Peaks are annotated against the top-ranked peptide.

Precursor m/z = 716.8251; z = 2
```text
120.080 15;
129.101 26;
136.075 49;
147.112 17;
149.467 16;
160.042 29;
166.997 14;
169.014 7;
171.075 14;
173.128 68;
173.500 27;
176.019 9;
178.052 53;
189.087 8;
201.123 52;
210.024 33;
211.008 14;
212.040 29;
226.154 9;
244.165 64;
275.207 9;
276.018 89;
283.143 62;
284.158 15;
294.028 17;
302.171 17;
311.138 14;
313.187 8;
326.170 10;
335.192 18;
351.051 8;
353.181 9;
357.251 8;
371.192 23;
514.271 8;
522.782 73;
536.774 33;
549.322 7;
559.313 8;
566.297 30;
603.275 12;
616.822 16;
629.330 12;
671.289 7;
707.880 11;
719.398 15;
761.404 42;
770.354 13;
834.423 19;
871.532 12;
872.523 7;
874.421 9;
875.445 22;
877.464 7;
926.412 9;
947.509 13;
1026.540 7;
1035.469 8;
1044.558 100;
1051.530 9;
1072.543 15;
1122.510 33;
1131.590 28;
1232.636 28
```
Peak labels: 147.112 y1, 335.192 y3, 549.322 y5, 761.404 y7, 875.445 y8, 1035.469 y9, 1122.510 y10, 311.138 b2, 129.101 y1-H2O, 283.143 a2, 120.080 imm F, 136.075 imm Y
Suggested sequence: YFSC[+57.0215]NPDTITSK
ID confidence: almost certain, 99%
Runners-up: -
Formula: C62H93N15O22S | Calculated monoisotopic mass: 1431.6340 Da | Explained intensity: 21% | Cleavages seen: 7 of 11 | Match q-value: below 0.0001 | Protein: PH and SEC7 domain-containing protein 3 (Psd3, Q2PFD7) | Taxon: Mus musculus | Residues whose order the peaks leave open: Y1-F2, P6-D7, T8-I9, T10-S11
Probable co-eluting peptide: SLTSPLDDTEVKK, charge 2, m/z 716.88; its peaks: 201.123 b2, 275.207 y2, 302.171 b3, 834.423 y7, 1044.558 y9, 1131.590 y10, 1232.636 y11

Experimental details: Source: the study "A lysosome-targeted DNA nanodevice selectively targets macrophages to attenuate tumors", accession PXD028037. The sample originates from Mus musculus. Peptides were produced with trypsin as the protease. Setup: Orbitrap Fusion Lumos, HCD.